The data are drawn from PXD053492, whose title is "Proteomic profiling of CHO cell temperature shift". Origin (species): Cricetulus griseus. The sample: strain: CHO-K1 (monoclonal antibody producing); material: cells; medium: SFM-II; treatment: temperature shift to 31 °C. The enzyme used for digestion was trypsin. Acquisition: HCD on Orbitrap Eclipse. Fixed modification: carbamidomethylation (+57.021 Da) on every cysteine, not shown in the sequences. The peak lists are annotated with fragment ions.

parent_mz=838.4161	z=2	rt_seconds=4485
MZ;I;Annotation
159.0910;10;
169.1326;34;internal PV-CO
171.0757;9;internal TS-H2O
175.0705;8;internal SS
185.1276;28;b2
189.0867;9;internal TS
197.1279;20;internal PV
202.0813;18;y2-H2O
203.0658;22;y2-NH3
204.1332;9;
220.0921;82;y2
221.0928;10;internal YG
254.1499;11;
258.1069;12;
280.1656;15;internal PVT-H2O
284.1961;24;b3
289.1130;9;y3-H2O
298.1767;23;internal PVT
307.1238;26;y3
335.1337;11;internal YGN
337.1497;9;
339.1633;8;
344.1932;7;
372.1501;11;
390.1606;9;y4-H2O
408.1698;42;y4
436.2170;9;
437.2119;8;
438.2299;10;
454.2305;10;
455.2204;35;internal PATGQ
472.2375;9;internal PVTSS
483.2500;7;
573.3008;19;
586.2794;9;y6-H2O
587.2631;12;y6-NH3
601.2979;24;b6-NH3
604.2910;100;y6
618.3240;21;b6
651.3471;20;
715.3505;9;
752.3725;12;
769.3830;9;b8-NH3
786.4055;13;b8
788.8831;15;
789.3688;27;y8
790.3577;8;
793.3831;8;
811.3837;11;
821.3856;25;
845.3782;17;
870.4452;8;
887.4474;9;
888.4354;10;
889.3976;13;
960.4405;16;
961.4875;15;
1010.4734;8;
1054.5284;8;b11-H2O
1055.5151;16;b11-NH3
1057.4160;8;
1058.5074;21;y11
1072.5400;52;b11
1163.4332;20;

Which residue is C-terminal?
N, that is, asparagine.

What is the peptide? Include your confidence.
* LAVYGNPATGQPVTSSN - almost certain

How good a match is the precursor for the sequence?
Referenced to the computed m/z of 838.4179, the error is -2.2 ppm.